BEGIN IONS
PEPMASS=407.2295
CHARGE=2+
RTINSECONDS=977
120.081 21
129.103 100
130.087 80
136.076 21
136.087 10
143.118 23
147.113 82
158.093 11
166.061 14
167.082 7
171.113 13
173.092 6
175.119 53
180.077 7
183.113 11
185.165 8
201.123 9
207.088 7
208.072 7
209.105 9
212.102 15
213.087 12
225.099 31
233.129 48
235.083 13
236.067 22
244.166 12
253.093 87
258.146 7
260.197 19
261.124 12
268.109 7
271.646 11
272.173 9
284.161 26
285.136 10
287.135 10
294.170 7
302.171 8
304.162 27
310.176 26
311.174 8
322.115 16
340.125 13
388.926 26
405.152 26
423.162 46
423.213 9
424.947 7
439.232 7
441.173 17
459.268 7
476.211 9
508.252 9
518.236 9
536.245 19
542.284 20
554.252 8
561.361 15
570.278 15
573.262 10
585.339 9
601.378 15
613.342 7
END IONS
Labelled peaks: 147.113 = y1 +K, 260.197 = y2 +L, 561.361 = y5 +STL, 253.093 = b2 +DH, 340.125 = b3 +S, 441.173 = b4 +T, 554.252 = b5 +L, 129.103 = y1-18, 130.087 = y1-17, 235.083 = b2-18, 322.115 = b3-18, 423.162 = b4-18, 536.245 = b5-18, 225.099 = a2, 284.161 = int(STL-18), 302.171 = int(STL), 439.232 = int(HSTL)
Possible identities: {"DHSTLLK": "99%"}
Calculated monoisotopic mass: 812.4392 Da
Bonds covered: 5 of 6
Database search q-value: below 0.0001
From protein: Calcineurin-binding protein cabin-1 (CABIN1, Q9Y6J0)
Residues: 1618-1624

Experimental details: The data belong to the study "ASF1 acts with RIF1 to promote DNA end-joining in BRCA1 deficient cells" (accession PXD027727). Taxonomy: Homo sapiens. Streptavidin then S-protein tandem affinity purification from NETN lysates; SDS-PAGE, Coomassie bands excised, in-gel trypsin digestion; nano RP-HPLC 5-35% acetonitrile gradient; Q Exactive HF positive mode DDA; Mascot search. Sample conditions: strain: HEK293T; material: cells; genotype: overexpression of SFB-tagged ASF1A; treatment: bait: SFB-ASF1A; extract: tandem affinity purification. The proteins had been digested by trypsin. The peptide ions were fragmented by HCD; the mass spectrometer was Q Exactive HF.